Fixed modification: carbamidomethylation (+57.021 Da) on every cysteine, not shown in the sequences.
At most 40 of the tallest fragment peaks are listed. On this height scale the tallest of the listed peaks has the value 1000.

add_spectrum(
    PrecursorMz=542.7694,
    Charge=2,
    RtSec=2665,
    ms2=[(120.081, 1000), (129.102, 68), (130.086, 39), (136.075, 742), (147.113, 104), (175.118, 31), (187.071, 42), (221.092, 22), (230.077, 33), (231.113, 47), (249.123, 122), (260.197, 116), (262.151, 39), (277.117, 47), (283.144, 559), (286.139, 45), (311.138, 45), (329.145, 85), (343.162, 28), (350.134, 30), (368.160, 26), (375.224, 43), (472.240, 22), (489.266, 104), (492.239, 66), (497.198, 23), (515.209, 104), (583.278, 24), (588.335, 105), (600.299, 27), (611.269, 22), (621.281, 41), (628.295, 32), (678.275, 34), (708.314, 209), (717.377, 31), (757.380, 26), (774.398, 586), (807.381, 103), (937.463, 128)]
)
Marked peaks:
y1 +K	147.113
y2 +I	260.197
y3 +D	375.224
y4 +N	489.266
y5 +V	588.335
y6 +E	717.377
y7 +G	774.398
y8 +Y	937.463
b2 +FY	311.138
b3 +G	368.160
b4 +E	497.198
y1-H2O	129.102
y1-NH3	130.086
y4-NH3	472.240
a2	283.144
int. GE	187.071
int. YG	221.092
int. ND	230.077
int. GEV	286.139
int. VND	329.145
int. EVN	343.162
int. YGE	350.134
immonium F	120.081
immonium Y	136.075
Candidate: FYGEVNDIK (99%)
Molecular formula: C50H73N11O16
Theoretical neutral mass: 1083.5237 Da
Mass error: +0.5 ppm
Organism: Homo sapiens
Neutral mass: 1083.524 Da
Order not fixed by the main ion series: none

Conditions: In terms of species, the sample is from Homo sapiens. Conditions of this sample: material: L-PRF conditioned medium; extract: conditioned medium, 3 kDa ultrafiltration. enzyme=trypsin. Measured on LTQ Orbitrap Elite (HCD).